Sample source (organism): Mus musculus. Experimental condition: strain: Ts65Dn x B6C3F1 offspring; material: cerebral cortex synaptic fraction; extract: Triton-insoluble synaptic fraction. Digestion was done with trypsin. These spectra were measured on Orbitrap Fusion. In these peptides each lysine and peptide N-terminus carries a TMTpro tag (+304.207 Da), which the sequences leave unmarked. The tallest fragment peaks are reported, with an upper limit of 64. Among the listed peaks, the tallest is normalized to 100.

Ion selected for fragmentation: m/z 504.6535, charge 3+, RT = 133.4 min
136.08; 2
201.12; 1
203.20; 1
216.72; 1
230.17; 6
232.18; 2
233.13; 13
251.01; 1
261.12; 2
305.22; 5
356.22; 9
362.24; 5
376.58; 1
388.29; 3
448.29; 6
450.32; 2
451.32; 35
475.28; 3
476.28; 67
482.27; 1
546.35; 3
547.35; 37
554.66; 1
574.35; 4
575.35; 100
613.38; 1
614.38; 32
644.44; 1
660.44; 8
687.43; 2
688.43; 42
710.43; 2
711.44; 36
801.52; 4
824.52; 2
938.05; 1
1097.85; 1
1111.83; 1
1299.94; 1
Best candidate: GNVIIPYK (0.99)
Modifications: only the fixed ones
Monoisotopic mass: 1510.9368 Da
Mass error: +1.2 ppm
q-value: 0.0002
Observed mass: 1510.939 Da
Residues the ladder does not order: none
Matched peaks:
y1: 451.32
y2: 614.38
y3: 711.44
y3++: 356.22
y4: 824.52
b1: 362.24
b2: 476.28
b3: 575.35
b4: 688.43
b5: 801.52
a2: 448.29
a3: 547.35
a4: 660.44
int. PY-CO: 233.13
int. PY: 261.12
Y immonium: 136.08
whole tag: 305.22